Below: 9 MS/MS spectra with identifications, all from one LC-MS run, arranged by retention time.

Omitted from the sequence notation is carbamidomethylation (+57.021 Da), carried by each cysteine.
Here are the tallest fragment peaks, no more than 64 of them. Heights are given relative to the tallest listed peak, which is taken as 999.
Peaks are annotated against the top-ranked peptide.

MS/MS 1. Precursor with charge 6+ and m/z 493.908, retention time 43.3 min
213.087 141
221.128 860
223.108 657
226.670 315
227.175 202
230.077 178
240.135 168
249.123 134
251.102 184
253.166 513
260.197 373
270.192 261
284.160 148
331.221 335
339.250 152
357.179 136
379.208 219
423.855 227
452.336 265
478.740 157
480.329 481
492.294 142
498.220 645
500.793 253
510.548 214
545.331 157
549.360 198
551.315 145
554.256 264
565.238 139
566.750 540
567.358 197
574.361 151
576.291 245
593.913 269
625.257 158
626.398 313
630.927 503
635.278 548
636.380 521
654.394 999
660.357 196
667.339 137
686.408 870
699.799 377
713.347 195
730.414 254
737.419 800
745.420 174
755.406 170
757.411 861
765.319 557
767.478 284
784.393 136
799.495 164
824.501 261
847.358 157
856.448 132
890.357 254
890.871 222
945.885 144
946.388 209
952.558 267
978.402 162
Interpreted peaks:
| m/z | ion |
|---|---|
| 331.221 | y2 +RR |
| 498.220 | y8++ |
| 566.750 | y9++ +H |
| 635.278 | y10++ +H |
| 423.855 | y10+++ |
| 699.799 | y11++ +E |
| 765.319 | y12++ +M |
| 510.548 | y12+++ |
| 593.913 | y14+++ +SY |
| 270.192 | b2 +IR |
| 480.329 | b4 +PI |
| 567.358 | b5 +S |
| 654.394 | b6 +S |
| 767.478 | b7 +I |
| 824.501 | b8 +G |
| 952.558 | b9 +Q |
| 978.402 | y8-NH3 |
| 945.885 | y15-NH3++ |
| 253.166 | b2-NH3 |
| 636.380 | b6-H2O |
| 339.250 | a3 |
| 452.336 | a4 |
| 626.398 | a6 |
| 223.108 | internal-SY-CO |
| 251.102 | internal-SY |
| 946.388 | y15-NH3++ M+1 |
Match: IRPISSIGQVQSYMEHHCSNSTDRR (0.99)
Explained intensity: 49%
Neutral mass: 2957.404 Da

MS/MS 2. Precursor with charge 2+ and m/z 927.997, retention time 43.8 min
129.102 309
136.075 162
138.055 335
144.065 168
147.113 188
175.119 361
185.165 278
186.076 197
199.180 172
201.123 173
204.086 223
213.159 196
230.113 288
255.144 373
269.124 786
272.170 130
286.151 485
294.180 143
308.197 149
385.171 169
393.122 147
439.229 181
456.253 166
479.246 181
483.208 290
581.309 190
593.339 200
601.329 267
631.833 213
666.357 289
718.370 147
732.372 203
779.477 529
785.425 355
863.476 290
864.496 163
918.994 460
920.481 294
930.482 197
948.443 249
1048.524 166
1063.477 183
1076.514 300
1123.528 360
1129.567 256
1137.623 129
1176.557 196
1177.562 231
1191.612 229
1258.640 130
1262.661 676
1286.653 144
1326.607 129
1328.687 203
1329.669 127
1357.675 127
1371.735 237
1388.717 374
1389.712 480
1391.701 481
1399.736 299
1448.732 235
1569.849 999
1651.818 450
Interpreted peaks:
| m/z | ion |
|---|---|
| 175.119 | y1 +R |
| 272.170 | y2 +P |
| 456.253 | y4 +PS |
| 779.477 | y7 +PIL |
| 1262.661 | y11 |
| 631.833 | y11++ |
| 1569.849 | y14 +PPL |
| 785.425 | y14++ |
| 863.476 | y15++ +R |
| 286.151 | b2 +ER |
| 593.339 | b5 +PPL |
| 1076.514 | b9 |
| 1286.653 | b11 +PI |
| 1399.736 | b12 +L |
| 255.144 | y2-NH3 |
| 439.229 | y4-NH3 |
| 269.124 | b2-NH3 |
| 1048.524 | a9 |
| 1371.735 | a12 |
| 918.994 | parent-H2O++ |
| 308.197 | internal-PPL |
Match: ERPPLPPCEPILPSPR (0.90)
Explained intensity: 43%
Neutral mass: 1853.979 Da

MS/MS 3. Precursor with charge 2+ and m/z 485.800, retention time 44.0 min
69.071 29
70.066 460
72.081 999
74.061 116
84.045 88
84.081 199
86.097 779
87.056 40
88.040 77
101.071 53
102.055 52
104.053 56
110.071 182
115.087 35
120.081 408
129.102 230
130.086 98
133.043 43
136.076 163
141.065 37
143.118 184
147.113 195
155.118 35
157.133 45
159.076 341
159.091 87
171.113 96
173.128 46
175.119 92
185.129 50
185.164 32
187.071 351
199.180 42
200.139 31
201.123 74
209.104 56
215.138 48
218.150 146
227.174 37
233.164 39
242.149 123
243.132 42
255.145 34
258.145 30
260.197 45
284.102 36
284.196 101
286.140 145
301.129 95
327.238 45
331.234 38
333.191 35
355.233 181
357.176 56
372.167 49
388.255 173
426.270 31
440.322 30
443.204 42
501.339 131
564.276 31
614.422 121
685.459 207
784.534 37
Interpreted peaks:
| m/z | ion |
|---|---|
| 147.113 | y1 +K |
| 218.150 | y2 +A |
| 331.234 | y3 +I |
| 388.255 | y4 +G |
| 501.339 | y5 +I |
| 614.422 | y6 +I |
| 685.459 | y7 +A |
| 784.534 | y8 +V |
| 187.071 | b2 +DA |
| 286.140 | b3 +V |
| 357.176 | b4 +A |
| 129.102 | y1-H2O |
| 130.086 | y1-NH3 |
| 200.139 | y2-H2O |
| 201.123 | y2-NH3 |
| 88.040 | a1 |
| 159.076 | a2 |
| 258.145 | a3 |
| 143.118 | internal-AV-CO |
| 157.133 | internal-AI-CO |
| 171.113 | internal-AV |
| 185.129 | internal-AI |
| 199.180 | internal-II-CO |
| 227.174 | internal-II |
| 242.149 | internal-AVA |
| 284.196 | internal-VAI |
| 355.233 | internal-AVAI |
| 72.081 | immonium V |
| 84.081 | immonium K-NH3 |
| 86.097 | immonium L/I |
Match: DAVAIIGIAK (0.99)
Explained intensity: 66%
Source protein: Serine protease 54 (PRSS54, A0AC11E1F6)
Neutral mass: 969.585 Da

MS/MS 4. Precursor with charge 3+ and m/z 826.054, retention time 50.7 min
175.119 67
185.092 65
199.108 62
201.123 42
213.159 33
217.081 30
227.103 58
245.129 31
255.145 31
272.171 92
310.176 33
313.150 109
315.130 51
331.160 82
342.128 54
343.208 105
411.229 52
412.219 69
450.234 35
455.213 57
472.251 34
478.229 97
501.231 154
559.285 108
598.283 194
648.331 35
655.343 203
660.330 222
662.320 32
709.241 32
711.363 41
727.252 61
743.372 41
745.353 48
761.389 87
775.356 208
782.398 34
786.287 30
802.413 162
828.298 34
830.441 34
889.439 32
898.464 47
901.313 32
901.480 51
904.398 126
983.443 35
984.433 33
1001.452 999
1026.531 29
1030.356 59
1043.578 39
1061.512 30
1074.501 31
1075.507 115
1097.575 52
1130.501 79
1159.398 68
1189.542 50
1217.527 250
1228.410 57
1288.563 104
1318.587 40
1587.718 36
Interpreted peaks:
| m/z | ion |
|---|---|
| 175.119 | y1 +R |
| 272.171 | y2 +P |
| 343.208 | y3 +A |
| 472.251 | y4 +E |
| 559.285 | y5 +S |
| 660.330 | y6 +T |
| 775.356 | y7 +D |
| 904.398 | y8 +E |
| 1001.452 | y9 +P |
| 501.231 | y9++ |
| 1130.501 | y10 +E |
| 1217.527 | y11 +S |
| 1288.563 | y12 +A |
| 1587.718 | y15 +ADL |
| 331.160 | b3 +TTQ |
| 478.229 | b4 +F |
| 662.320 | b6 +PS |
| 761.389 | b7 +V |
| 889.439 | b8 +Q |
| 1075.507 | b10 +AD |
| 255.145 | y2-NH3 |
| 983.443 | y9-H2O |
| 984.433 | y9-NH3 |
| 185.092 | b2-H2O |
| 313.150 | b3-H2O |
| 743.372 | b7-H2O |
| 450.234 | a4 |
| 199.108 | internal-EP-CO |
| 217.081 | internal-SE |
| 227.103 | internal-EP |
| 245.129 | internal-FP |
| 315.130 | internal-QAD |
| 342.128 | internal-PED |
| 412.219 | internal-PSVQ |
| 598.283 | internal-PSVQAD |
Match: TTQFPSVQADLASEPEDTSEAPR (0.99)
Explained intensity: 72%
Source protein: Calcium binding tyrosine phosphorylation regulated (CABYR, A0AC11CQT3)
Neutral mass: 2475.140 Da

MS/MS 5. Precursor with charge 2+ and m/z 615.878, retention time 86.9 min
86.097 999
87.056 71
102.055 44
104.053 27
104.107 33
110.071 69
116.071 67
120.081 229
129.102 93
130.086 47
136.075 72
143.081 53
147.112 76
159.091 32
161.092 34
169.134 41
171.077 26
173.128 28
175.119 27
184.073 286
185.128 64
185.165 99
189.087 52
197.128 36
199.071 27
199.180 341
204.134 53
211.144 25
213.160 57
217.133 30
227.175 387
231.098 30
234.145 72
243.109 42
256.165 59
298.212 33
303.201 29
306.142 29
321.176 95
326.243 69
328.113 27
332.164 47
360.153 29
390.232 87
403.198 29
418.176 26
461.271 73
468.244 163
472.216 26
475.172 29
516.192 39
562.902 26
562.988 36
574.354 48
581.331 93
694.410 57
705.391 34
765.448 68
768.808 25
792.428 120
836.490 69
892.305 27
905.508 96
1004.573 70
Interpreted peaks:
| m/z | ion |
|---|---|
| 147.112 | y1 +K |
| 204.134 | y2 +G |
| 303.201 | y3 +V |
| 390.232 | y4 +S |
| 461.271 | y5 +A |
| 574.354 | y6 +L |
| 705.391 | y7 +M |
| 792.428 | y8 +S |
| 905.508 | y9 +I |
| 1004.573 | y10 +V |
| 227.175 | b2 +LL |
| 326.243 | b3 +V |
| 129.102 | y1-H2O |
| 130.086 | y1-NH3 |
| 199.180 | a2 |
| 185.128 | internal-LA |
| 185.165 | internal-LV-CO |
| 213.160 | internal-LV |
| 332.164 | internal-ISM |
| 403.198 | internal-SMLA |
| 86.097 | immonium L/I |
| 104.053 | immonium M |
Match: LLVISMLASVGK (0.99)
Explained intensity: 55%
Source protein: Maestro heat like repeat family member 2B (MROH2B, A0AC11B5U8)
Neutral mass: 1229.741 Da
Looks chimeric with: STDTEEDNIAALLFSSK/3 at m/z 614.30, with b2 189.087, y2 234.145, y3 321.176, y4 468.244, y5 581.331, y6 694.410, y7 765.448, y8 836.490

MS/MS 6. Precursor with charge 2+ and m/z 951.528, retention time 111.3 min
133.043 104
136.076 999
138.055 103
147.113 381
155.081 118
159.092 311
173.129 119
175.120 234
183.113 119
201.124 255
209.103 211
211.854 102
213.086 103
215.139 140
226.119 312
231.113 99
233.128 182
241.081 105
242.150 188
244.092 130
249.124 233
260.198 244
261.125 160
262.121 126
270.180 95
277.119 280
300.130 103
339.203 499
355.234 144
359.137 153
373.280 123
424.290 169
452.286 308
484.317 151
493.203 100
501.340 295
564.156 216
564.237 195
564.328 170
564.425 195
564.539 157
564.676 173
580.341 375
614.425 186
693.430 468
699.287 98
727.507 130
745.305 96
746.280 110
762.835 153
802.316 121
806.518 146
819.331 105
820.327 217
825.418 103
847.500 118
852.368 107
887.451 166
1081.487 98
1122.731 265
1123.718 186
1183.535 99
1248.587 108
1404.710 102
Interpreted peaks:
| m/z | ion |
|---|---|
| 147.113 | y1 +K |
| 260.198 | y2 +L |
| 373.280 | y3 +L |
| 501.340 | y4 +Q |
| 614.425 | y5 +I |
| 727.507 | y6 +L |
| 1122.731 | y10 |
| 277.119 | b2 +EF |
| 484.317 | y4-NH3 |
| 820.327 | b7-NH3 |
| 249.124 | a2 |
| 300.130 | internal-NQG |
| 339.203 | internal-IPQ |
| 355.234 | internal-QLI |
| 452.286 | internal-IPQL |
| 693.430 | internal-PQLIQL |
Match: EFFNNQGIPQLIQLLK (0.99)
Explained intensity: 33%
Neutral mass: 1901.041 Da

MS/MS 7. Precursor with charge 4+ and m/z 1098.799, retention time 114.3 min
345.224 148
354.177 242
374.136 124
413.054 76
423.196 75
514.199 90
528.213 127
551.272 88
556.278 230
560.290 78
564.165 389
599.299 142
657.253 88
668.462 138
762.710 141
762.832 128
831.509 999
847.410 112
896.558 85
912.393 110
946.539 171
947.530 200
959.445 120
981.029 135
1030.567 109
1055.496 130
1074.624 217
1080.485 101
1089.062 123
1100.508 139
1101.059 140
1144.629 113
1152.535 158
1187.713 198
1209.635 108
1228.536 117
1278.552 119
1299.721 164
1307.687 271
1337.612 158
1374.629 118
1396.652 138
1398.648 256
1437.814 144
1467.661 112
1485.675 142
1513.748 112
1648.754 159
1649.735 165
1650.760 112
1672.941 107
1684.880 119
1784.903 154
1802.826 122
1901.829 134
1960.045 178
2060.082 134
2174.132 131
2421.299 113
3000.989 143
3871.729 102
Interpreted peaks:
| m/z | ion |
|---|---|
| 345.224 | y3 +GLR |
| 831.509 | y7 |
| 946.539 | y8 +D |
| 1074.624 | y9 +K |
| 1187.713 | y10 +L |
| 1672.941 | y14 |
| 1960.045 | y17 +GTE |
| 2174.132 | y19 +DV |
| 1209.635 | y21++ +ML |
| 1307.687 | y23++ +PV |
| 1152.535 | b11 |
| 354.177 | internal-PQQ |
| 556.278 | internal-PVMLD |
Match: LALYTACGGMNPQQCLPVMLDVGTENEELLKDPLYIGLR (0.90)
Explained intensity: 33%
Neutral mass: 4391.167 Da

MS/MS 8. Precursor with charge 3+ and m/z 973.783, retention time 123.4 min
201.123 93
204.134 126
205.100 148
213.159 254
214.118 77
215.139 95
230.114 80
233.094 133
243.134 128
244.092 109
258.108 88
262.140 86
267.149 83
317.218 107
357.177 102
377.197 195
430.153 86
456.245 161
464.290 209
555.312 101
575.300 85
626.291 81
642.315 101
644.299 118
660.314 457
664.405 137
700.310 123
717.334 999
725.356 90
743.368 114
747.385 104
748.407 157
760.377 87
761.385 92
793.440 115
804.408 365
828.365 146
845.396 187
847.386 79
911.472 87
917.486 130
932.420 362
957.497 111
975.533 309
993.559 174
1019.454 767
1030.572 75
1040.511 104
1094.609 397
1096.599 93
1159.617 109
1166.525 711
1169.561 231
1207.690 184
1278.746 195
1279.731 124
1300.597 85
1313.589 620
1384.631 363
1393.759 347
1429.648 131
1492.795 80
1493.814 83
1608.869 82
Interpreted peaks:
| m/z | ion |
|---|---|
| 377.197 | y3 +MAR |
| 660.314 | y6 +PGE |
| 717.334 | y7 +G |
| 845.396 | y8 +Q |
| 932.420 | y9 +S |
| 1019.454 | y10 +S |
| 1166.525 | y11 +F |
| 1313.589 | y12 +F |
| 1384.631 | y13 +A |
| 233.094 | b2 +TM |
| 761.385 | b7 |
| 700.310 | y7-NH3 |
| 828.365 | y8-NH3 |
| 644.299 | b6-H2O |
| 743.368 | b7-H2O |
| 957.497 | b9-H2O |
| 205.100 | a2 |
| 201.123 | internal-SL |
| 213.159 | internal-LV |
| 215.139 | internal-TL |
| 230.114 | internal-TQ |
Match: TMTQSLVTLAEDNMAFFSSQGPGEMAR (0.90)
Explained intensity: 51%
Neutral mass: 2918.327 Da

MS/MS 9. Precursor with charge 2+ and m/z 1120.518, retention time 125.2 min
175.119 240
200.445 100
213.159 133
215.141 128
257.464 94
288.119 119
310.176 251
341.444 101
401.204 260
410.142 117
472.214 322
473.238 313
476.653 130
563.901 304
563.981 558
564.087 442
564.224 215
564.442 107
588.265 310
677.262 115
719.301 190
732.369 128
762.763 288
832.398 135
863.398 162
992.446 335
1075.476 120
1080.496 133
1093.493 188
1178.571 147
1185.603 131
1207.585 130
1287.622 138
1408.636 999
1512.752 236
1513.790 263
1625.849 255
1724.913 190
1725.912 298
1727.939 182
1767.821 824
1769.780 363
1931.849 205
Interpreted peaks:
| m/z | ion |
|---|---|
| 310.176 | y2 +YK |
| 473.238 | y3 +Y |
| 588.265 | y4 +D |
| 719.301 | y5 +M |
| 832.398 | y6 +I |
| 472.214 | b4 |
| 732.369 | b6 +IF |
| 863.398 | b7 +M |
| 992.446 | b8 +E |
| 1093.493 | b9 +T |
| 1408.636 | b12 +LSD |
| 1075.476 | b9-H2O |
Match: AREDIFMETLSDIMDYYK (0.99)
Explained intensity: 33%
Neutral mass: 2239.021 Da

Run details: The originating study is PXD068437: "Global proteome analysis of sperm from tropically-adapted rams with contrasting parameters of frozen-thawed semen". This one is from Ovis aries. Sample conditions: strain: hair sheep. Enzymatic digestion was performed using trypsin. Mass spectrometer used: Q Exactive Plus.